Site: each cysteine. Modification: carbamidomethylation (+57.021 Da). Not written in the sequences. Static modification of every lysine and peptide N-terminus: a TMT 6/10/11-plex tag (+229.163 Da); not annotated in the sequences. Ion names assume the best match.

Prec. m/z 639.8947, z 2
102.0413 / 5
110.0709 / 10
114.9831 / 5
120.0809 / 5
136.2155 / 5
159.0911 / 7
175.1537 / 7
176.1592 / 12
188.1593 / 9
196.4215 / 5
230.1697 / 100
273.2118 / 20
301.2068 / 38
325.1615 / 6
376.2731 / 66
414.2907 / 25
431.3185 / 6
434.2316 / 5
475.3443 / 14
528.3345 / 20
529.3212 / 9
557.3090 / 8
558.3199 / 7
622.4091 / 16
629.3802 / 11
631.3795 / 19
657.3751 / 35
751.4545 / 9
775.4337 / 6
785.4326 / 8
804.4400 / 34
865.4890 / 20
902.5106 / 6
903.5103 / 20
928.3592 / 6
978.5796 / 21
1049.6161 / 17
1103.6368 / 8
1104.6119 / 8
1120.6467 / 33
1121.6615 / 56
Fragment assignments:
mz,ion
376.2731,y1 +K
475.3443,y2 +V
622.4091,y3 +F
751.4545,y4 +E
865.4890,y5 +N
978.5796,y6 +L
301.2068,b1 +A
414.2907,b2 +L
528.3345,b3 +N
657.3751,b4 +E
804.4400,b5 +F
903.5103,b6 +V
273.2118,a1
629.3802,a4
631.3795,prec-NH3 2+
120.0809,imm F
230.1697,whole tag
Proposed peptide: ALNEFVK [99%]
PTMs: only the fixed ones
Chemical formula: C54[13C]8H101N11[15N]2O15
Calculated mass: 1277.7749 Da
Error: -0.1 ppm
Cleavages seen: 6 of 6
Measured neutral mass: 1277.775 Da
Stretches of unproven order: none

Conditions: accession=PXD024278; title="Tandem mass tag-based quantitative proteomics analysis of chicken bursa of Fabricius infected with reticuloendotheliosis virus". The analysed material came from Gallus gallus. Sample conditions: strain: specific-pathogen-free chicken; material: bursa of Fabricius; fraction: 5. enzyme=trypsin. Acquisition: HCD on Q Exactive Plus.